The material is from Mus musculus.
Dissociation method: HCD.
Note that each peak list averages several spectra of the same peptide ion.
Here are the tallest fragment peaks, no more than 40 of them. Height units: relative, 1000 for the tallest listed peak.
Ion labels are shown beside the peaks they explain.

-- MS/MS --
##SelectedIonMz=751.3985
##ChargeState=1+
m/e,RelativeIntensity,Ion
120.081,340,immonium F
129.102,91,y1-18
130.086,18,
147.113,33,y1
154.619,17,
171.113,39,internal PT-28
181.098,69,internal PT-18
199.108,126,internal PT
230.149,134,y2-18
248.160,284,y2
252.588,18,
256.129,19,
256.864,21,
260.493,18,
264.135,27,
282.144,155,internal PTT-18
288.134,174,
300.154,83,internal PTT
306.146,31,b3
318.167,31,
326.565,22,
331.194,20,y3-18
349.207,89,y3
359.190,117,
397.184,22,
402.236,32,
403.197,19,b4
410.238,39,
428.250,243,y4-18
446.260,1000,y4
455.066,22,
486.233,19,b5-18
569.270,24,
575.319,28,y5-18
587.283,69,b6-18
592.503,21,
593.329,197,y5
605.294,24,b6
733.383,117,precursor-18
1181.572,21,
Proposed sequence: ASFPTTK
Probability: 99%
Intensity explained: 83%; Cleavages seen: 5 of 6; Residues whose order the peaks leave open: A1-S2